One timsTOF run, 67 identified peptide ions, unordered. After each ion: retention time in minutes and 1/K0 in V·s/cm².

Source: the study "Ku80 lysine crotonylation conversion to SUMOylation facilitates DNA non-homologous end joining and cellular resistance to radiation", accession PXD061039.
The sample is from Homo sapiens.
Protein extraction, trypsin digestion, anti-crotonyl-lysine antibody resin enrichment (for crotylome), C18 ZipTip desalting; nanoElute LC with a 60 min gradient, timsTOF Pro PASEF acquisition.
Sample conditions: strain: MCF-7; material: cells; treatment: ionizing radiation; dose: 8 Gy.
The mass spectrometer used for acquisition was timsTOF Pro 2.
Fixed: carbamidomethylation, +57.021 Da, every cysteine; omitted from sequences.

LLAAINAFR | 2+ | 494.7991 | 42.7 min | 0.852
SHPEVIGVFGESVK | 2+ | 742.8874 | 32.3 min | 1.031
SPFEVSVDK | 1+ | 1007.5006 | 22.7 min | 1.162
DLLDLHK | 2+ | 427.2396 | 22.5 min | 0.789
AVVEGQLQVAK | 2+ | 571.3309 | 16.8 min | 0.924
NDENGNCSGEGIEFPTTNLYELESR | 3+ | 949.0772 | 65.0 min | 0.990
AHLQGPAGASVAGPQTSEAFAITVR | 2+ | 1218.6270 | 43.5 min | 1.302
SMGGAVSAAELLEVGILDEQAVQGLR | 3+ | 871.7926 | 85.4 min | 1.120
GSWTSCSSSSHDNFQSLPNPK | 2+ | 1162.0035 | 24.8 min | 1.244
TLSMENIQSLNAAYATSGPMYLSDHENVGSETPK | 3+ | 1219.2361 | 62.9 min | 1.115
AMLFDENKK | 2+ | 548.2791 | 10.4 min | 0.893
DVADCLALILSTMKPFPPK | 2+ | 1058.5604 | 86.6 min | 1.316
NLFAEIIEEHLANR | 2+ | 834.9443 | 67.7 min | 1.138
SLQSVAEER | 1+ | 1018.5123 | 9.0 min | 1.082
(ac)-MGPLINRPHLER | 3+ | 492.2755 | 29.8 min | 0.805
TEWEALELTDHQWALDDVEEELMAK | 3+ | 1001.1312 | 81.4 min | 1.060
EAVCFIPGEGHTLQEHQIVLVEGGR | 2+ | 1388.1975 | 49.2 min | 1.336
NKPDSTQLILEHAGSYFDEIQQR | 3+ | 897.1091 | 55.8 min | 1.014
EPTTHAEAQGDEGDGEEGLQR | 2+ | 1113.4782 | 7.3 min | 1.185
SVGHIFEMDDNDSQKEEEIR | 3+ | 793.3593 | 27.6 min | 0.949
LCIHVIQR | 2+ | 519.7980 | 16.2 min | 0.877
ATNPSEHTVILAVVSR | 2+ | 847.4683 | 32.8 min | 1.095
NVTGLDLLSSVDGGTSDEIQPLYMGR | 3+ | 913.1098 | 79.8 min | 0.994
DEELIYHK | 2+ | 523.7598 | 10.3 min | 0.849
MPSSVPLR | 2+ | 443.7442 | 16.4 min | 0.823
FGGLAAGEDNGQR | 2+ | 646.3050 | 12.2 min | 0.936
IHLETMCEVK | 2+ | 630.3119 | 17.7 min | 0.949
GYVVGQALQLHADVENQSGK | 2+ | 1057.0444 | 36.0 min | 1.252
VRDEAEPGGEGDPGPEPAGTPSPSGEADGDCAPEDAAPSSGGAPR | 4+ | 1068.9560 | 24.9 min | 1.078
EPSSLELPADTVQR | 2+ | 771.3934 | 60.1 min | 1.030
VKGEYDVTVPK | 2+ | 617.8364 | 12.0 min | 0.953
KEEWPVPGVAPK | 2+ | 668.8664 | 26.3 min | 1.002
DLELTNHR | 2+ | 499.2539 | 8.0 min | 0.845
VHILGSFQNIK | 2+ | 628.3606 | 28.8 min | 0.932
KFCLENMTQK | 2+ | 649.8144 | 16.5 min | 0.924
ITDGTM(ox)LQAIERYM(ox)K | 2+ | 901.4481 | 40.7 min | 1.209
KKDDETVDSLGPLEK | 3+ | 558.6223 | 15.7 min | 0.807
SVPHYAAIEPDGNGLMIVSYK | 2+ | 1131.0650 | 52.9 min | 1.253
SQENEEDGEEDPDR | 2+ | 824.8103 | 5.2 min | 1.005
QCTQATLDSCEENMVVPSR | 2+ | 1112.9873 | 32.0 min | 1.222
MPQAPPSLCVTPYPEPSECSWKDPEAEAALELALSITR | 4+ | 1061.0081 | 84.8 min | 1.140
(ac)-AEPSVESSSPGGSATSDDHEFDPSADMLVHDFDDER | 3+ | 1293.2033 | 63.9 min | 1.122
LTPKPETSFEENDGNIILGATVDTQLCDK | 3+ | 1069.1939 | 59.3 min | 1.090
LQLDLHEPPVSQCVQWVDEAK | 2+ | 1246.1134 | 58.6 min | 1.321
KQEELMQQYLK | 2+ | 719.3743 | 23.0 min | 1.018
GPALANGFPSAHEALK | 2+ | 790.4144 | 27.8 min | 1.081
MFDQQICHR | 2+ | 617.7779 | 10.2 min | 0.930
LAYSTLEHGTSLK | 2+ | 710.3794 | 20.6 min | 1.031
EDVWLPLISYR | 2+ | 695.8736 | 75.7 min | 0.980
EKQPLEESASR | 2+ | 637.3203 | 0.8 min | 0.913
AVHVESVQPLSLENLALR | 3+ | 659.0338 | 58.1 min | 0.843
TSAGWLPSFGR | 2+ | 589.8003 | 48.2 min | 0.891
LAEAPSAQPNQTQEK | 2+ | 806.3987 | 7.2 min | 1.038
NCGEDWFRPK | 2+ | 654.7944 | 18.1 min | 0.973
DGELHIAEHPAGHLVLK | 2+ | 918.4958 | 24.1 min | 1.155
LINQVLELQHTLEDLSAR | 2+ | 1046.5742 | 75.9 min | 1.282
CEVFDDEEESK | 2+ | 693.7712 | 12.7 min | 0.961
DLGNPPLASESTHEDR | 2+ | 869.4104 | 16.5 min | 1.082
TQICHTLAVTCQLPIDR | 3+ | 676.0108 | 40.3 min | 0.855
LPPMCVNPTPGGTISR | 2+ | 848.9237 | 35.9 min | 1.082
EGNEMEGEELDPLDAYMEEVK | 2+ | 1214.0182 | 73.3 min | 1.292
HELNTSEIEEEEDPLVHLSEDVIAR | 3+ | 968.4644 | 65.6 min | 1.053
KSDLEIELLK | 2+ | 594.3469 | 35.3 min | 0.961
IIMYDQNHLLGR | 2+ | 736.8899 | 33.6 min | 1.050
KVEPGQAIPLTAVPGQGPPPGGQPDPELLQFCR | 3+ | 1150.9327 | 63.7 min | 1.104
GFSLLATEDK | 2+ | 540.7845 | 34.7 min | 0.892
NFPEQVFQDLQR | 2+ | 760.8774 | 58.4 min | 1.009